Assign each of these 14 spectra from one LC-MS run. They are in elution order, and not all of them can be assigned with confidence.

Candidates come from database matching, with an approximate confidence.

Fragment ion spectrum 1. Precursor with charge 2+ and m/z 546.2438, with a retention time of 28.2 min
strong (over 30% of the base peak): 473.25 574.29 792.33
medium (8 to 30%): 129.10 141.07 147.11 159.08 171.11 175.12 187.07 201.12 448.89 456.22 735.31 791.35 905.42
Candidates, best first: unidentified

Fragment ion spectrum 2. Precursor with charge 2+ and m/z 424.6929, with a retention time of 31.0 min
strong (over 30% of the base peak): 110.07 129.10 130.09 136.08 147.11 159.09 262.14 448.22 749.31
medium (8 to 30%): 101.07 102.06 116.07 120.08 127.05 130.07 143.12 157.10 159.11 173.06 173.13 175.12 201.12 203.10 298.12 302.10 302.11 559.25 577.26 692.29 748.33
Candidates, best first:
* VGDQ(deam)WDK (confidence 99%)
Interpreted peaks:
129.10 → a2
749.31 → y6
159.09 → imm W
262.14 → y2
147.11 → y1
130.09 → y1-NH3
448.22 → y3
559.25 → y4-H2O
173.06 → internal GD
577.26 → y4
302.10 → internal GDQ(deam)
157.10 → b2
692.29 → y5
302.11 → internal WD

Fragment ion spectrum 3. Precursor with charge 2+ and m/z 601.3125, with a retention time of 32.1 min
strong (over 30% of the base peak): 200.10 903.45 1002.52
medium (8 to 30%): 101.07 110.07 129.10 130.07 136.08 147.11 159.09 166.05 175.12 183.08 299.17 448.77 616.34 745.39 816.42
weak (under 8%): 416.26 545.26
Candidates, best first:
* AQVSAQ(deam)AEQLR (confidence 99%)
Interpreted peaks:
200.10 → b2
903.45 → y8
1002.52 → y9
183.08 → b2-NH3
175.12 → y1
745.39 → y6
616.34 → y5
816.42 → y7
101.07 → imm Q
299.17 → b3
416.26 → y3

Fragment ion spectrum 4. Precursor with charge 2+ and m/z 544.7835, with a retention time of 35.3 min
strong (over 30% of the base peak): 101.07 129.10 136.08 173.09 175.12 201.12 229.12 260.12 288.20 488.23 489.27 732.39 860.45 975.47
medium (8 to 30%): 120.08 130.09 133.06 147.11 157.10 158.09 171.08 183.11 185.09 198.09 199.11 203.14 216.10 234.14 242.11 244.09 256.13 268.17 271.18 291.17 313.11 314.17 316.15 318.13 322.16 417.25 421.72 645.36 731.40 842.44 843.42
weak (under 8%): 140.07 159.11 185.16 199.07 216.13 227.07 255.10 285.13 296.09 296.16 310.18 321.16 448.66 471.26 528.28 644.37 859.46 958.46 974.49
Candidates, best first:
* IDQSVEQ(deam)LR (confidence 99%)
Interpreted peaks:
175.12 → y1
732.39 → y6
975.47 → y8
288.20 → y2
101.07 → imm Q
229.12 → b2
201.12 → a2
860.45 → y7
645.36 → y5
843.42 → y7-NH3
417.25 → y3
244.09 → internal DQ
421.72 → y7-H2O++
158.09 → y1-NH3
842.44 → y7-H2O
198.09 → internal QS-H2O
316.15 → internal SVE
271.18 → y2-NH3
216.10 → internal QS
528.28 → y4-H2O
958.46 → y8-NH3

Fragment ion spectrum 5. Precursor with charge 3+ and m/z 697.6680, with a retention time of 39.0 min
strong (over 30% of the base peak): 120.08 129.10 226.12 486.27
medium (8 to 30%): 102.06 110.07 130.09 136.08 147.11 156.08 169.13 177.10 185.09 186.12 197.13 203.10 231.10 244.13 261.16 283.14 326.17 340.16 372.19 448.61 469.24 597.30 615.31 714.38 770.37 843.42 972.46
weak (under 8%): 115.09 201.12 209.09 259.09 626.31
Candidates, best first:
* DGKPVESGFTTEEVQ(deam)PQNK (confidence 98%)
Interpreted peaks:
486.27 → y4
129.10 → y1-H2O
120.08 → imm F
226.12 → internal PQ
261.16 → y2
102.06 → imm E
615.31 → y5
326.17 → internal PVE
169.13 → internal PV-CO
283.14 → b3-H2O
186.12 → internal GK
185.09 → internal TT-H2O
770.37 → b8
231.10 → internal TE
197.13 → internal PV
714.38 → y6
972.46 → y8
130.09 → y1-NH3
147.11 → y1
843.42 → y7
244.13 → y2-NH3
469.24 → y4-NH3
340.16 → internal PQN
372.19 → y3-NH3
203.10 → internal TT
626.31 → b6
259.09 → internal EE

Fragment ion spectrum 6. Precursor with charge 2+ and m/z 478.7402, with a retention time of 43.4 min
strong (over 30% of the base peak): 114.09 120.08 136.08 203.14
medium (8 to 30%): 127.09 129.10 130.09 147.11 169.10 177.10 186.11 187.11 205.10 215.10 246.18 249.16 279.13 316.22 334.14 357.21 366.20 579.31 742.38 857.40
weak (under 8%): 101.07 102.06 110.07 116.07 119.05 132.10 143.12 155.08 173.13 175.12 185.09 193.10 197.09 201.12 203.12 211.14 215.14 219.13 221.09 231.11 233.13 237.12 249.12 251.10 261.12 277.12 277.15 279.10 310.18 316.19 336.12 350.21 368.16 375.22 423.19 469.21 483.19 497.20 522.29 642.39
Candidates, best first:
* VDYGFQ(deam)VK (confidence 99%)
Interpreted peaks:
136.08 → imm Y
120.08 → imm F
129.10 → y1-H2O
187.11 → a2
147.11 → y1
246.18 → y2
215.10 → b2
579.31 → y5
742.38 → y6
130.09 → y1-NH3
334.14 → internal GFQ(deam)
357.21 → y3-H2O
857.40 → y7
336.12 → internal DYG
368.16 → internal YGF
497.20 → internal YGFQ(deam)
375.22 → y3
522.29 → y4
483.19 → internal DYGF
197.09 → b2-H2O

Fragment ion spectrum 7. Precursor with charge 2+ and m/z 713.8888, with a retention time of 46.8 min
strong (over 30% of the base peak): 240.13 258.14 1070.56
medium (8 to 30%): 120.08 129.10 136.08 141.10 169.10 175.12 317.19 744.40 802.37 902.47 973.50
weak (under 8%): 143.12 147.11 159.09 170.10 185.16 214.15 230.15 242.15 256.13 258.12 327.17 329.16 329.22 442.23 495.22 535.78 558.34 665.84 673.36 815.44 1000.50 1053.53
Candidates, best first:
* GSLVPASAAN(deam)LQAAR (confidence 95%)
Interpreted peaks:
1070.56 → y11
240.13 → b3-H2O
258.14 → b3
902.47 → y9
169.10 → internal PA
175.12 → y1
973.50 → y10
141.10 → internal PA-CO
744.40 → y7
317.19 → y3
242.15 → internal LQ
535.78 → y11++
815.44 → y8
214.15 → internal LQ-CO
230.15 → a3
256.13 → internal PAS
1053.53 → y11-NH3
558.34 → y5
327.17 → internal PASA
673.36 → y6

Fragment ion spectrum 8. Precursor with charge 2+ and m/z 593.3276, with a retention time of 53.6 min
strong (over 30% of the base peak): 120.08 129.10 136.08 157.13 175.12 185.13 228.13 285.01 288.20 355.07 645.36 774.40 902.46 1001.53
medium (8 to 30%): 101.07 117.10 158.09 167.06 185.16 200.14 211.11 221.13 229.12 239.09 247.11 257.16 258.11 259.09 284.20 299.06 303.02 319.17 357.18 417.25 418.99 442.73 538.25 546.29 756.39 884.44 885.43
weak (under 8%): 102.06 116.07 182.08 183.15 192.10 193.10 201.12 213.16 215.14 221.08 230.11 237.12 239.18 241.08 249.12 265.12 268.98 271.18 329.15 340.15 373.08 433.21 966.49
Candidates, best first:
* ALVQQ(deam)VEELR (confidence 99%)
Interpreted peaks:
157.13 → a2
185.13 → b2
902.46 → y7
175.12 → y1
774.40 → y6
288.20 → y2
645.36 → y5
228.13 → internal VQ
1001.53 → y8
885.43 → y7-NH3
546.29 → y4
442.73 → y7-H2O++
158.09 → y1-NH3
417.25 → y3
185.16 → internal LV-CO
258.11 → internal QQ(deam)
101.07 → imm Q
884.44 → y7-H2O
756.39 → y6-H2O
200.14 → internal VQ-CO
284.20 → b3
259.09 → internal EE
357.18 → internal VQQ(deam)
229.12 → internal Q(deam)V
271.18 → y2-NH3
241.08 → internal EE-H2O
213.16 → internal LV
201.12 → internal Q(deam)V-CO
102.06 → imm E
230.11 → internal QQ(deam)-CO

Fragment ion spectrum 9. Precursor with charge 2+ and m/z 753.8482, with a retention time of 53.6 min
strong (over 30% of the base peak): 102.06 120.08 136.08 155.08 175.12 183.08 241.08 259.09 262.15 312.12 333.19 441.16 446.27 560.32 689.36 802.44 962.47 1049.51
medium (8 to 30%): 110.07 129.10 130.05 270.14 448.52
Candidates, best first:
* QAEESC(cam)LQ(deam)NLASR (confidence 80%)
* QAEESC(cam)LQN(deam)LASR (confidence 15%)
Interpreted peaks, taking the likeliest candidate:
102.06 → imm E
689.36 → y6
560.32 → y5
333.19 → y3
802.44 → y7
441.16 → b4-NH3
262.15 → y2
175.12 → y1
241.08 → internal EE-H2O
1049.51 → y9
312.12 → b3-NH3
259.09 → internal EE
962.47 → y8
183.08 → b2-NH3
446.27 → y4

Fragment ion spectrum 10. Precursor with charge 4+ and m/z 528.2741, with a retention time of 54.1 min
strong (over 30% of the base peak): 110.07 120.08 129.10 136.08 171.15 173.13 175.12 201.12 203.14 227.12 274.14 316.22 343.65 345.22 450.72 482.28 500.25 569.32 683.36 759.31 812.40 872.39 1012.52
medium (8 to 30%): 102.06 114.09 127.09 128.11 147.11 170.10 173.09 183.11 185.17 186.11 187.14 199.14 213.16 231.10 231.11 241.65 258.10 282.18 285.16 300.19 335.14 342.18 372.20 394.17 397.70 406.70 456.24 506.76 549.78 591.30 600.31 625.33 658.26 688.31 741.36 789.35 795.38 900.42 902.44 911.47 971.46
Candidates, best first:
* M(ox)RPS(-h2o)TDTLVVTVENSHGLR (confidence 55%)
* M(ox)RPSTD(-h2o)TLVVTVENSHGLR (confidence 15%)
* M(ox)RPST(-h2o)DTLVVTVENSHGLR (confidence 10%)
* MRP(ox)S(-h2o)TDTLVVTVENSHGLR (confidence 5%)
Interpreted peaks, taking the likeliest candidate:
173.13 → internal VT-CO
812.40 → y7
175.12 → y1
110.07 → imm H
201.12 → internal VT
683.36 → y6
345.22 → y3
450.72 → b8++
171.15 → internal VV-CO
500.25 → b9++
569.32 → y5
1012.52 → y9
482.28 → y4
343.65 → b6++
102.06 → imm E
911.47 → y8
506.76 → y9++
549.78 → b10++
213.16 → internal LV
394.17 → b7++
183.11 → internal VT-H2O
282.18 → internal VVT-H2O
241.65 → y4++
456.24 → y8++
397.70 → y7-H2O++
795.38 → y7-NH3
591.30 → b11-H2O++
185.17 → internal LV-CO
406.70 → y7++
335.14 → b6-NH3++
600.31 → b11++
900.42 → b8
199.14 → internal VV
342.18 → y6++
300.19 → internal VVT
285.16 → y5++

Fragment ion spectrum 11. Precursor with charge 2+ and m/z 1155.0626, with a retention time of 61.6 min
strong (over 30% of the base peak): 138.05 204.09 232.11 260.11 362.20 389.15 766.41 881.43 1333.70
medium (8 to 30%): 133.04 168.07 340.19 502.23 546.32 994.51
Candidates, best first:
* C(cam)VEISC(cam)QVPEILN(deam)GYAISQK (confidence 90%)
Interpreted peaks:
389.15 → b3
1333.70 → y12
260.11 → b2
232.11 → a2
766.41 → y7
362.20 → y3
881.43 → y8
502.23 → b4
340.19 → internal PEI
994.51 → y9
546.32 → y5
133.04 → a1

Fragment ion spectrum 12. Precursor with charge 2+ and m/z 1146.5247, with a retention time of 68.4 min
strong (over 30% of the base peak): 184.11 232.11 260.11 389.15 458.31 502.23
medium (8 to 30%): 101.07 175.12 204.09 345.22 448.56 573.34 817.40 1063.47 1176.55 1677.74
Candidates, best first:
* (cam)-AMELLQEEDLMDEDDIAVR (confidence 75%)
Interpreted peaks:
389.15 → b3
502.23 → b4
232.11 → a2
260.11 → b2
458.31 → y4
101.07 → a1
817.40 → y7
1176.55 → y10
175.12 → y1
573.34 → y5
345.22 → y3
1063.47 → y9
1677.74 → y14

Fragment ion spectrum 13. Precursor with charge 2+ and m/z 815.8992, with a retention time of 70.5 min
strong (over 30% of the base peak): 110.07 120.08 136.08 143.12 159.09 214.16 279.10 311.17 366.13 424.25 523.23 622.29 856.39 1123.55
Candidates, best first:
* HDGNVVFSPLGLSSAM (confidence 90%)
Interpreted peaks:
120.08 → imm F
110.07 → imm H
523.23 → b5
856.39 → b8
622.29 → b6
1123.55 → b11

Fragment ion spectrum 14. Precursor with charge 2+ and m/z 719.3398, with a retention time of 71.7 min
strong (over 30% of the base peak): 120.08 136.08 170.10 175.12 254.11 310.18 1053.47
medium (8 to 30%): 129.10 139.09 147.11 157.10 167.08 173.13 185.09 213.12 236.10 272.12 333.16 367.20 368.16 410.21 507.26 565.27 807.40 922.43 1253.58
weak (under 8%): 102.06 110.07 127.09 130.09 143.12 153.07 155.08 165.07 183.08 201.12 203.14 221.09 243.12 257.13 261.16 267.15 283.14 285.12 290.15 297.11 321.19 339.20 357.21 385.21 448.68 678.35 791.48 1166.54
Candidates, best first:
* (+26)-ASSIMDELFQDR (confidence 85%)
Interpreted peaks:
254.11 → b3-H2O
175.12 → y1
120.08 → imm F
1053.47 → y8
167.08 → b2-H2O
157.10 → a2
922.43 → y7
807.40 → y6
272.12 → b3
185.09 → b2
565.27 → y4
1253.58 → y10
367.20 → b4-H2O
173.13 → internal SI-CO
678.35 → y5
201.12 → internal SI
290.15 → y2
357.21 → a4
1166.54 → y9
102.06 → imm E
385.21 → b4

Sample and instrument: Organism of origin: Equus caballus. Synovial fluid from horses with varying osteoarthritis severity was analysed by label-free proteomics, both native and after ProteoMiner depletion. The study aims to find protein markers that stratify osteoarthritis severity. The sample: material: synovial fluid; extract: ProteoMiner depleted. Proteolysis: trypsin. These spectra were measured on Q Exactive.